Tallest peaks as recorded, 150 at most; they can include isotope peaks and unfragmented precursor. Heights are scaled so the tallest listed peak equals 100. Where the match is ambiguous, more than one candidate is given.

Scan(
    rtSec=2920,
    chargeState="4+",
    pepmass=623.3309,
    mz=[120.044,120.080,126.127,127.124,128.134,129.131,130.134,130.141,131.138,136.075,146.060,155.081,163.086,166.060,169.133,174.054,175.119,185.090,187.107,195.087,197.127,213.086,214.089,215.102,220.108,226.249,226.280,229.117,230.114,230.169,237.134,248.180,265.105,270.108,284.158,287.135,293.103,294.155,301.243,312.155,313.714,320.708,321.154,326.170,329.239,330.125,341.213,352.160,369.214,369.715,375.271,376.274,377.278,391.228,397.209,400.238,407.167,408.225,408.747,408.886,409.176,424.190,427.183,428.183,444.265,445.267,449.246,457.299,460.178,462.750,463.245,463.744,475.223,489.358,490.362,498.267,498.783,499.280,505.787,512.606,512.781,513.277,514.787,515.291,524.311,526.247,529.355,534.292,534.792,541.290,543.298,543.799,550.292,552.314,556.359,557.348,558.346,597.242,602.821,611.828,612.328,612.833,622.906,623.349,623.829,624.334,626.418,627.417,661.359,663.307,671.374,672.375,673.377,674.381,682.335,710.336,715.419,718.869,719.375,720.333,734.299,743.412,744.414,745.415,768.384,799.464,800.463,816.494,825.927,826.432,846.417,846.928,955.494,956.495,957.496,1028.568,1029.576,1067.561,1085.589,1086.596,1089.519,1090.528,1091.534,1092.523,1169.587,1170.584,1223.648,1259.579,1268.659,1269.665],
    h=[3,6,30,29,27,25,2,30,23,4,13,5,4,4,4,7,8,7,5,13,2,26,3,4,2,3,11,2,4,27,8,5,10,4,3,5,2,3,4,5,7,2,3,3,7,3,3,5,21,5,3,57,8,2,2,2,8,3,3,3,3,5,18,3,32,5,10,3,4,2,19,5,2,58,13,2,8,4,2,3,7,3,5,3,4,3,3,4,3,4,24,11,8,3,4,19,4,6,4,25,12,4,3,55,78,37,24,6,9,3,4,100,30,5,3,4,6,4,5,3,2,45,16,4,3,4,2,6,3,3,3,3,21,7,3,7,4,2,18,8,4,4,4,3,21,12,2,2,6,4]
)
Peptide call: [+229.1629]-VDIDAPDVDVHGPDW[+3.9949]HLK[+229.1629]
Conf.: 90%
Close rivals: none found
Calculated monoisotopic mass: 2489.2956 Da | Precursor error: -0.5 ppm | Explained intensity: 69% | Source protein: Neuroblast differentiation-associated protein AHNAK (AHNAK, Q09666) | Species: Homo sapiens | Neutral mass: 2489.294 Da | Residues whose order the peaks leave open: P13-D14
Peak annotations:
* 376.274 = y1 +K[+229.1629]
* 489.358 = y2 +L
* 626.418 = y3 +H
* 313.714 = y3++
* 816.494 = y4 +W[+3.9949]
* 408.747 = y4++
* 1028.568 = y6 +PD
* 514.787 = y6++
* 1085.589 = y7 +G
* 543.298 = y7++
* 611.828 = y8++ +H
* 408.225 = y8+++
* 661.359 = y9++ +V
* 718.869 = y10++ +D
* 512.606 = y11+++ +V
* 825.927 = y12++ +D
* 329.239 = b1 +[+229.1629]-V
* 444.265 = b2 +D
* 557.348 = b3 +I
* 672.375 = b4 +D
* 743.412 = b5 +A
* 955.494 = b7 +PD
* 1169.587 = b9 +VD
* 1268.659 = b10 +V
* 799.464 = y4-NH3
* 400.238 = y4-NH3++
* 505.787 = y6-H2O++
* 534.292 = y7-H2O++
* 602.821 = y8-H2O++
* 301.243 = a1
* 529.355 = a3
* 715.419 = a5
* 155.081 = GP internal
* 185.090 = PD-CO internal
* 187.107 = DV-CO internal
* 195.087 = HG internal
* 213.086 = PD internal
* 215.102 = DV internal
* 229.117 = DI internal
* 237.134 = VH internal
* 270.108 = GPD internal
* 294.155 = VHG internal
* 312.155 = PDV internal
* 352.160 = DVH internal
* 397.209 = IDAP internal
* 407.167 = HGPD internal
* 427.183 = PDVD internal
* 460.178 = GPDW[+3.9949] internal
* 526.247 = PDVDV internal
* 663.307 = PDVDVH internal
* 230.169 = cleaved tag
* 126.127 = reporter ion
* 127.124 = reporter ion
* 128.134 = reporter ion
* 129.131 = reporter ion
* 130.134 = reporter ion
* 130.141 = reporter ion
* 131.138 = reporter ion
* 214.089 = PD internal isotope
* 377.278 = y1 isotope
* 428.183 = PDVD internal isotope
* 445.267 = b2 isotope
* 490.362 = y2 isotope
* 515.291 = y6++ isotope
* 534.792 = y7-H2O++ isotope
* 543.799 = y7++ isotope
* 558.346 = b3 isotope
* 612.328 = y8++ isotope
* 612.833 = y8++ 2nd isotope
* 627.417 = y3 isotope
* 673.377 = b4 isotope
* 674.381 = b4 2nd isotope
* 719.375 = y10++ isotope
* 744.414 = b5 isotope
* 745.415 = b5 2nd isotope
* 800.463 = y4-NH3 isotope
* 826.432 = y12++ isotope
* 956.495 = b7 isotope
* 957.496 = b7 2nd isotope
* 1029.576 = y6 isotope
* 1086.596 = y7 isotope
* 1170.584 = b9 isotope
* 1269.665 = b10 isotope

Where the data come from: In terms of species, the sample is from Homo sapiens. Sample conditions: strain: SaOS-2; material: osteosarcoma cells; tmt mix: MST4 overexpression and empty vector control, three replicates each. The peptides result from digestion with trypsin. MS instrument: Orbitrap Fusion | fragmentation: HCD.